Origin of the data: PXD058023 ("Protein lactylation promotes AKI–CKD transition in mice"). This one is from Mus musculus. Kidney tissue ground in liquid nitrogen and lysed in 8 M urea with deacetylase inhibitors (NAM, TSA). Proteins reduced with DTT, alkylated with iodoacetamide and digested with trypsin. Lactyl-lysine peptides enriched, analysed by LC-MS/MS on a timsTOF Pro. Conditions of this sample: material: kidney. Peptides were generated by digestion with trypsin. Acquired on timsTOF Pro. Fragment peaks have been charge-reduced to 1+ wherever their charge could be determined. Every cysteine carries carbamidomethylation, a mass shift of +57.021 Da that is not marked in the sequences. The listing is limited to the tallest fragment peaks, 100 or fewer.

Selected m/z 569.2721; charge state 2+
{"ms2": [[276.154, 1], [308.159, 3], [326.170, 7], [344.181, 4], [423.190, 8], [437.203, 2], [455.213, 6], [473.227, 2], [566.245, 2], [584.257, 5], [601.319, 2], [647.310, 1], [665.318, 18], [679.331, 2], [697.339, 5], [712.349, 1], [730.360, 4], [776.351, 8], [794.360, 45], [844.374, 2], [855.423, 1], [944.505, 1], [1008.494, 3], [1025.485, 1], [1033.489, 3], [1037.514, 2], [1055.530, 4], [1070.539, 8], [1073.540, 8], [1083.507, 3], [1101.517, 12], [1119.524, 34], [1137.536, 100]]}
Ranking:
- EK[hydroxyisobutyryl]EELM[Oxidation]EK | 90%
Mods: hydroxyisobutyrylation on K2 and oxidation on M6
Formula: C47H80N10O20S
Theoretical neutral mass: 1136.5271 Da
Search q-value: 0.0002
Source protein: Moesin (Msn, P26041)
Protein positions: 343-350
Annotation:
276.154	y_2
326.170	b_2-H2O
344.181	b_2
423.190	y_3
455.213	b_3-H2O
473.227	b_3
584.257	b_4-H2O
601.319	y_5-CH4SO
647.310	y_5-H2O
665.318	y_5
697.339	b_5-H2O
730.360	y_6-CH4SO
776.351	y_6-H2O
794.360	y_6
844.374	b_6-H2O
1008.494	y_7
1137.536	precursor